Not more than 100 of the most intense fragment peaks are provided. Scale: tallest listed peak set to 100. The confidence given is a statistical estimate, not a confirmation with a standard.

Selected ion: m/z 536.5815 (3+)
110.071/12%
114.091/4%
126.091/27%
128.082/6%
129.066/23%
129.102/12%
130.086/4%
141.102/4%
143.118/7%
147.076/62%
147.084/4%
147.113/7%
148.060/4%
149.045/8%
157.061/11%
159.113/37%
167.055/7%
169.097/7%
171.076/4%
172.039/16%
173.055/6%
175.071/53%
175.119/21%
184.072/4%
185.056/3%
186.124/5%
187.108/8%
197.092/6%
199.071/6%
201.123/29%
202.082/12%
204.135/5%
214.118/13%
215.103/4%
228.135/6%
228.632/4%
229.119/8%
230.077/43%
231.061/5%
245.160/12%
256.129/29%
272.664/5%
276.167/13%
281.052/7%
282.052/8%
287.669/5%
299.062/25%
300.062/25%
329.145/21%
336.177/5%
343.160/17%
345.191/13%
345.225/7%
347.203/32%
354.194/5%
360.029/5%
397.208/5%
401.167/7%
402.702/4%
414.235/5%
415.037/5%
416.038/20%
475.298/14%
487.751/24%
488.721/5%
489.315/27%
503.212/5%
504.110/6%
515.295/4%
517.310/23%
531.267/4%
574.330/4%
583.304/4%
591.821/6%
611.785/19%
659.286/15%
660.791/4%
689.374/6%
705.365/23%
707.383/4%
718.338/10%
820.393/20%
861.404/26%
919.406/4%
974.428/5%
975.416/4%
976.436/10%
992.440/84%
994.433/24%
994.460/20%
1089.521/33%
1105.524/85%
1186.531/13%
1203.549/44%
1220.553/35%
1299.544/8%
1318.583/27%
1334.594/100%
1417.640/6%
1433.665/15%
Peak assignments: none
Top candidate: no confident match
Measured neutral mass: 1606.723 Da

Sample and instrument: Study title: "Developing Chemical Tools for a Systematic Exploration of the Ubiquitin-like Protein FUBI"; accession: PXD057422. Species sampled: Homo sapiens. Conditions of this sample: strain: HEK293T; material: cell lysate pulldown; extract: neutravidin affinity pulldown. The proteins had been digested by trypsin. Instrument of acquisition: Orbitrap Exploris 480. Fragment peaks have been charge-reduced to 1+ wherever their charge could be determined.